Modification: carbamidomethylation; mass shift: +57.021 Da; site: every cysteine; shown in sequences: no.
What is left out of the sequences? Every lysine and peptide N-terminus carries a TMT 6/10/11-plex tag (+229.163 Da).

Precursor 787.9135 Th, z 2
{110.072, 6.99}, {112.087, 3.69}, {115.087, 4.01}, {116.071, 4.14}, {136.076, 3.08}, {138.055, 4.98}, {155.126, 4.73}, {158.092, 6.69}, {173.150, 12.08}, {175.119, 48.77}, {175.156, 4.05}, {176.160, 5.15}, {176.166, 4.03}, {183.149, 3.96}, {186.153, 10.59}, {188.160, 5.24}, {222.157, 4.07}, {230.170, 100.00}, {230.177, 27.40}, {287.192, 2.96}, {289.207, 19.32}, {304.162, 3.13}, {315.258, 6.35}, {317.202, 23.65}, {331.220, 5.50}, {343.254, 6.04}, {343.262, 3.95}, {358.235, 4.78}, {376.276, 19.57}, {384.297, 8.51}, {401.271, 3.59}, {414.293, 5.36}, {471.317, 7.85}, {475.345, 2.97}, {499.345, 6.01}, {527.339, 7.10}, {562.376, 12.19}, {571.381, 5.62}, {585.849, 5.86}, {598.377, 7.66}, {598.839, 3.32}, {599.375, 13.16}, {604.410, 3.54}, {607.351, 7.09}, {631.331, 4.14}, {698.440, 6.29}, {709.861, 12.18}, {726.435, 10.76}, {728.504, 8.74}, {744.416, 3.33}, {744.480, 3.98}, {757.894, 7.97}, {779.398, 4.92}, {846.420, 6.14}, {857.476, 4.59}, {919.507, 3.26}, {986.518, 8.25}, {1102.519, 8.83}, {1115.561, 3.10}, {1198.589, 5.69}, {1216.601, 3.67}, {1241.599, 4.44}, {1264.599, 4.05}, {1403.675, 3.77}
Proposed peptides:
- SPLAQMEEERR (confident)
PTMs: only the fixed ones
Chemical formula: C62[13C]4H112N19[15N]O22S
Theoretical neutral mass: 1573.8085 Da
Matched intensity: 47%
Bond coverage: 9 of 10
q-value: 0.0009
From protein: Septin-7 (SEPTIN7, Q16181)
Location: 334-344
Precursor neutral mass: 1573.812 Da
Order not fixed by the main ion series: P2-L3
Assignments:
230.170 whole tag
175.119 y1
317.202 b1
289.207 a1
726.435 b5
986.518 b7
598.377 b4
527.339 b3
158.092 y1-NH3
698.440 a5
499.345 a3
331.220 y2
779.398 precursor-NH3^2
857.476 b6
1241.599 y10-NH3
112.087 R-NH3 immonium
1115.561 b8

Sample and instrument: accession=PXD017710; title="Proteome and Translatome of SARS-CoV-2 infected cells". Sample source (organism): Homo sapiens. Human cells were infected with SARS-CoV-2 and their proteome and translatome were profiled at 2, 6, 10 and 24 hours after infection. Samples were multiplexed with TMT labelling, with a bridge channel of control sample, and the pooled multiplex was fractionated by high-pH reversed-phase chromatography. Proteolytic enzyme: trypsin. Spectra were recorded on Q Exactive HF using HCD fragmentation.